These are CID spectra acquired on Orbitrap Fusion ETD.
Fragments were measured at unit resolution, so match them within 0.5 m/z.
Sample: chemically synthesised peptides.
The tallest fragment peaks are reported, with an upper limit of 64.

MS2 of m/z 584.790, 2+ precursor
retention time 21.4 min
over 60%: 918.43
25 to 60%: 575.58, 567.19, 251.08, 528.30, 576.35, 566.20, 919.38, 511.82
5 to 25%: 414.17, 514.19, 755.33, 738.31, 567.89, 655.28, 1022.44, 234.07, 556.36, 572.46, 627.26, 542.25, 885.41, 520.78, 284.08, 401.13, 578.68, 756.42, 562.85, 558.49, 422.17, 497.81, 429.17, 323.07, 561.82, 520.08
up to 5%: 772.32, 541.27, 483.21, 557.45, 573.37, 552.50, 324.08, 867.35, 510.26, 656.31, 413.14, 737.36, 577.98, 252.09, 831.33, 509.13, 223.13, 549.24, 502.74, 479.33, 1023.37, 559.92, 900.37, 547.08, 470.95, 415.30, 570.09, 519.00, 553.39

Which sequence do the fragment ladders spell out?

Precursor (2+) at m/z 584.790: neutral mass 1167.565 Da.

y series from the C-terminal end, starting value H2O + H+ (19.018):
y2 284.08: +265.06 = maybe H + K/Q; order not shown
y3 413.14: +129.06 = E
y4 514.19: +101.05 = T
y5 627.26: +113.07 = L/I
y6 755.33: +128.07 = K/Q
y7 918.43: +163.10 = Y
From: last y ion; to: whole peptide (MH+); difference: 250.14 = maybe H + L/I, or S + Y; order not shown

In the b series, reading runs from the N-terminus and begins at a proton (1.007):
b2 251.08: +250.07 = maybe H + L/I, or S + Y; order not shown
b3 414.17: +163.09 = Y
b4 542.25: +128.08 = K/Q
b5 655.28: +113.03 = L/I
b7 885.41: +230.13 = maybe D + D, or E + T, or M + V; order not shown
b8 1022.44: +137.03 = H
Subtract the last b ion from the whole peptide (MH+, less water): 128.12 = K/Q

Sequence with mass gaps: [gap 250.07]Y(K/Q)LTEH(K/Q). Leu and Ile weigh the same, so both are written L.

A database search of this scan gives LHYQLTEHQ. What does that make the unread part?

LH weighs 250.143, for the gap of 250.07.
The whole peptide comes to 1167.567 Da, against 1167.565 measured.

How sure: 99%
Peak assignments:
y2: 284.08
y3: 413.14
y4: 514.19
y5: 627.26
y6: 755.33
y7: 918.43
y8++: 528.30
b2: 251.08
b3: 414.17
b4: 542.25
b5: 655.28
b7: 885.41
b8: 1022.44
b8++: 511.82
y6-H2O: 737.36
y7-H2O: 900.37
b2-NH3: 234.07
b7-H2O: 867.35
a2: 223.13
b6-H2O or y6-NH3: 738.31
p-H2O++: 575.58
b3 M+1: 415.30
b5 M+1: 656.31
y7 M+1: 919.38
b8 M+1: 1023.37